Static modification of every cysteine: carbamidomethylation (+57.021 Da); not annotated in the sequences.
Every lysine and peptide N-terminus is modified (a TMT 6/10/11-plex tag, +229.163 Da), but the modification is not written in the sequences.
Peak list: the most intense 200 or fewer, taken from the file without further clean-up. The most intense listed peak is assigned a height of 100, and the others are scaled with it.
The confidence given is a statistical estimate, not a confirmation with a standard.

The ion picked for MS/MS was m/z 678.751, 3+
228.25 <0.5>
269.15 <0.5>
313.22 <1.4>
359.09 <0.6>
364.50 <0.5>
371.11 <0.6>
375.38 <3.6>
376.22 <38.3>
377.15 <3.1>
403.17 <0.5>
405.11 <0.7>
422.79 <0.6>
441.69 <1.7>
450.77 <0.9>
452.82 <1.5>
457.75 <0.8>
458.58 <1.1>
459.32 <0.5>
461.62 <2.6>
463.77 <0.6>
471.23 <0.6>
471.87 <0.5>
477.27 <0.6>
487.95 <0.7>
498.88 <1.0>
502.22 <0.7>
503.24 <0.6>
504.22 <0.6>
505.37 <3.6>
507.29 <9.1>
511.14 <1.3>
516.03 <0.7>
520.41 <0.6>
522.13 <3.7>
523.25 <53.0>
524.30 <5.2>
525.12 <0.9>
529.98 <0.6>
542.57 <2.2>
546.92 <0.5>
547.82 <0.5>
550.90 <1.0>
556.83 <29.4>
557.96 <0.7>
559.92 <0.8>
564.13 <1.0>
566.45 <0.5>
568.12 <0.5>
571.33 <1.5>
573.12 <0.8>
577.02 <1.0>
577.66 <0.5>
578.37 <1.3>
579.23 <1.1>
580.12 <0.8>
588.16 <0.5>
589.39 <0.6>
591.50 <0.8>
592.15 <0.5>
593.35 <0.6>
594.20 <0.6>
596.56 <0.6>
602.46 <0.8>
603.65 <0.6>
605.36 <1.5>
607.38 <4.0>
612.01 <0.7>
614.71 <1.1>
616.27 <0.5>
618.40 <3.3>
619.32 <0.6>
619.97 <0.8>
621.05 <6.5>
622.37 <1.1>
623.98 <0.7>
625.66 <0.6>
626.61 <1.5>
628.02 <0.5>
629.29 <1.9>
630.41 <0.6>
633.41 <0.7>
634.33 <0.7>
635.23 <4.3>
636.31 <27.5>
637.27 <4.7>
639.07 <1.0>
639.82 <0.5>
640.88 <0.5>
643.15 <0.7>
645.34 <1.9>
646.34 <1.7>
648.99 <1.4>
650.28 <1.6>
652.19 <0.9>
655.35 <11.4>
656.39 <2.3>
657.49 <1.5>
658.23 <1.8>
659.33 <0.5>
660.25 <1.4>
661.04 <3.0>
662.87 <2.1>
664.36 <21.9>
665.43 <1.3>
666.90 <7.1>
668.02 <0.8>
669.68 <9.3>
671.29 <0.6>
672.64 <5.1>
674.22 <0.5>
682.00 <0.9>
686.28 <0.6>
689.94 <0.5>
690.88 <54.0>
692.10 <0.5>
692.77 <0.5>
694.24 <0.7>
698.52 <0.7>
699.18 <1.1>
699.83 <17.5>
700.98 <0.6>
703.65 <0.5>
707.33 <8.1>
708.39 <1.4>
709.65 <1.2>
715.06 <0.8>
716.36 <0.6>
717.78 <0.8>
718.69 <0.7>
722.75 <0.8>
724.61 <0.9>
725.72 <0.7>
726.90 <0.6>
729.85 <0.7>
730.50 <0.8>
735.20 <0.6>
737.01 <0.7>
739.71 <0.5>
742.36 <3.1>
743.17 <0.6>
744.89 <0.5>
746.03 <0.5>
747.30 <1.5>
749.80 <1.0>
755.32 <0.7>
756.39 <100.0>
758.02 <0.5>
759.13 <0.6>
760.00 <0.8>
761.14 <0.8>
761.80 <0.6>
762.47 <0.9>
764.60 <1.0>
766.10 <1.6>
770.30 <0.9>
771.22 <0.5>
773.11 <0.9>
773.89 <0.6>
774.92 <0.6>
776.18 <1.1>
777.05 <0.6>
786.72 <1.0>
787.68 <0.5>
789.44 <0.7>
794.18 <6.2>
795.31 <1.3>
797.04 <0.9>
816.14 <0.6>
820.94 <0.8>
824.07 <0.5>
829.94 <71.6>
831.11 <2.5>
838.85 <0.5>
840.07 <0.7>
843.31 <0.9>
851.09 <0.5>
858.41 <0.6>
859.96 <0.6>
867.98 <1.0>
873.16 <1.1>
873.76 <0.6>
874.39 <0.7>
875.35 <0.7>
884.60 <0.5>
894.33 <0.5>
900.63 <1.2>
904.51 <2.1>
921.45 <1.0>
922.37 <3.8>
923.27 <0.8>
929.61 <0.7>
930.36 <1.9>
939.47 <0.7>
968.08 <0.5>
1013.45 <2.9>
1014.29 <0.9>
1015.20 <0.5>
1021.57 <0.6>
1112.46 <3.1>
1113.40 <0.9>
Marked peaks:
376.22 y1 +K
523.25 y2 +F
636.31 y3 +L
707.33 y4 +A
922.37 y6 +QS
461.62 y6²⁺
742.36 b5
1013.45 b8 +TGL
507.29 b8²⁺
1112.46 b9 +V
556.83 b9²⁺
664.36 b11²⁺ +QS
699.83 b12²⁺ +A
756.39 b13²⁺ +L
829.94 b14²⁺ +F
618.40 y3-H2O
904.51 y6-H2O
655.35 b11-H2O²⁺
690.88 b12-H2O²⁺
672.64 precursor-H2O³⁺
377.15 y1 iso1
619.32 y3-H2O iso1
637.27 y3 iso1
708.39 y4 iso1
743.17 b5 iso1
923.27 y6 iso1
1014.29 b8 iso1
1113.40 b9 iso1
Sequence: QIASLTGLVQSALFK - 99%
PTMs: only the fixed ones
Chemical formula: C88[13C]8H162N20[15N]2O25
Calculated monoisotopic mass: 2033.2291 Da
Explained intensity: 71%
Bond coverage: 7 of 14
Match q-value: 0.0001
Observed mass: 2033.231 Da

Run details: The biological source of the sample is Mus musculus. Digestion of the proteins employed trypsin. Fragmentation by CID. Expect fragment mass errors of up to 0.5 m/z.